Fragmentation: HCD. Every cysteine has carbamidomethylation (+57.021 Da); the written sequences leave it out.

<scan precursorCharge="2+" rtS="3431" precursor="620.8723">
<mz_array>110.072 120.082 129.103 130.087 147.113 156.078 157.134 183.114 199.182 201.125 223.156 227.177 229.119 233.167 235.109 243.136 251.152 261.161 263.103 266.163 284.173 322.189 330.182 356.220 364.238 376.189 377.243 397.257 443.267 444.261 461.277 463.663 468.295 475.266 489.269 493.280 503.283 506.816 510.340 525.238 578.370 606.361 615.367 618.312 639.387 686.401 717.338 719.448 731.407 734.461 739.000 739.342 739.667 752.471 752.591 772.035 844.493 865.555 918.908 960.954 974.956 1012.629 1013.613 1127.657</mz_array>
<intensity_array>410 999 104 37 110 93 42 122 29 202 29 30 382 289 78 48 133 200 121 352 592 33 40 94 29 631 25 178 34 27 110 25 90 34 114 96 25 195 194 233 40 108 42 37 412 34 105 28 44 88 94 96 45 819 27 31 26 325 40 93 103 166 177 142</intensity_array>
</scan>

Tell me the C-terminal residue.
That is lysine (K).

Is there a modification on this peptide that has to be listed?
No reportable modification.

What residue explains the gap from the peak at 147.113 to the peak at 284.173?
The match is histidine (H): gap 137.060, residue mass 137.059.

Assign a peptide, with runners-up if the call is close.
LDFLIELLHK
Match confidence: 99%

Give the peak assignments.
147.113,y1
284.173,y2
397.257,y3
510.340,y4
639.387,y5
752.471,y6
865.555,y7
1012.629,y8
506.816,y8^2
1127.657,y9
229.119,b2
376.189,b3
489.269,b4
731.407,b6
844.493,b7
129.103,y1-18
130.087,y1-17
266.163,y2-18
734.461,y6-18
201.125,a2
461.277,a4
199.182,internal LI-28
223.156,internal LH-28
227.177,internal LI
233.167,internal FL-28
235.109,internal DF-28
243.136,internal IE
251.152,internal LH
261.161,internal FL
263.103,internal DF
356.220,internal LIE
364.238,internal LLH
493.280,internal ELLH
110.072,H immonium
120.082,F immonium

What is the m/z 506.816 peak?
The peak at m/z 506.816 comes from y8^2, that is, the last 8 residues (FLIELLHK), charge 2+.

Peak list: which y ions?
y1, y2, y3, y4, y5, y6, y7, y8 and y9.

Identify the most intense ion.
m/z 120.082 is identified as F immonium, representing the immonium ion of phenylalanine.